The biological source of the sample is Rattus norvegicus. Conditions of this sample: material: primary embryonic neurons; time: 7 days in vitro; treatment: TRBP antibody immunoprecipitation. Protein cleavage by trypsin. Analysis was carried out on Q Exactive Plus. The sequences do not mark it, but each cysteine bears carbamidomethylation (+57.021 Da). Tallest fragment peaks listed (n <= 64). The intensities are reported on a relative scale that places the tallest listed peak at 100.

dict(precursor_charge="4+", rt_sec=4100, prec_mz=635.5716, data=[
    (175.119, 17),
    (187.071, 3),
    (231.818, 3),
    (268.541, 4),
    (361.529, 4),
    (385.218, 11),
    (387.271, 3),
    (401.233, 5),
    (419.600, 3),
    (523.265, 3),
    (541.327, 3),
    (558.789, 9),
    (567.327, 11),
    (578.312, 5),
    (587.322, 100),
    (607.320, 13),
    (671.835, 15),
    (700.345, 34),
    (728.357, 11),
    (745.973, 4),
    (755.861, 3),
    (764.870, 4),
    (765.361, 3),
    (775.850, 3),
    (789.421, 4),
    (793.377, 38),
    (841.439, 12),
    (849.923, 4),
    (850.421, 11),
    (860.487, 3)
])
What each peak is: y1 (175.119); int. EG (187.071); y3 (387.271); y6++ (401.233); y8++ (523.265); y9++ (558.789); y11++ (671.835); y12++ (700.345); b8 (728.357); y13-H2O++ (755.861); y13++ (764.870); y14++ (793.377); b9 (841.439); y15++ (849.923)
Proposed peptide: GDGAKEGILLGEGPEAEDREEVLR (90%)
PTMs: none
Molecular formula: C106H175N31O41
Calculated monoisotopic mass: 2538.2562 Da
Mass error: +0.4 ppm
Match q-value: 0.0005
Taxon: Rattus norvegicus
Observed mass: 2538.257 Da